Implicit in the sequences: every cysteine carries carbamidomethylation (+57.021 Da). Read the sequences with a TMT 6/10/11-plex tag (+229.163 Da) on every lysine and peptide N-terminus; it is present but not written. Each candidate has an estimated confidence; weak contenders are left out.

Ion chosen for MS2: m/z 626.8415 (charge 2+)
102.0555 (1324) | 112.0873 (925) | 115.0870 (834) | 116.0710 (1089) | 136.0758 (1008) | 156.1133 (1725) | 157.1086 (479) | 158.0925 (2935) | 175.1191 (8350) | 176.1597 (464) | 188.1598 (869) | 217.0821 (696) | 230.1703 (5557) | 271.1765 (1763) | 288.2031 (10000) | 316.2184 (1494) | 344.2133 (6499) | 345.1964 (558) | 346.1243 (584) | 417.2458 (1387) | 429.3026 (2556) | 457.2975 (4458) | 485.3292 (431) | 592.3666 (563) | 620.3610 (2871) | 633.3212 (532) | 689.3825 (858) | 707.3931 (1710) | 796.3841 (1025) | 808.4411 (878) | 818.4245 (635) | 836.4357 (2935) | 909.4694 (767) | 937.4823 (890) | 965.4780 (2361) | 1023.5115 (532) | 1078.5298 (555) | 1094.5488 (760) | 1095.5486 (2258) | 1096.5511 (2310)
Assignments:
288.20  y2
175.12  y1
344.21  b1
230.17  cleaved tag
457.30  b2
158.09  y1-NH3
836.44  b5
620.36  b3
429.30  a2
965.48  b6
271.18  y2-NH3
707.39  b4
316.22  a1
417.25  y3
102.06  immonium E
796.38  y6
136.08  immonium Y
112.09  immonium R-NH3
937.48  a6
808.44  a5
689.38  b4-H2O
909.47  y7
217.08  int. SE
818.42  b5-H2O
346.12  int. SEE
592.37  a3
633.32  y5
157.11  y1-H2O
Suggested sequence: NIYSEELR (confidence 0.99)
Modifications: only the fixed ones
Chemical formula: C52[13C]4H90N13[15N]O18
Theoretical neutral mass: 1251.6662 Da
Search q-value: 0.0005
From protein: Prelamin-A/C (Lmna, P48678)
Position in protein: 209-216
Taxon: Mus musculus
Measured neutral mass: 1251.668 Da
Order not fixed by the main ion series: none

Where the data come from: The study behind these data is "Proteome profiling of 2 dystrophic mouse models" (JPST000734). Biological source: Mus musculus. Sample details: strain: C57BL/6 background; material: tibialis anterior muscle; health: mixed: healthy and Duchenne muscular dystrophy models; multiplexed genotypes: wild type, mdx, mdx52 (3 mice each); fraction: IEF fraction 47. Proteolysis: trypsin. For these measurements the instrument was Q Exactive and fragmentation was done by HCD.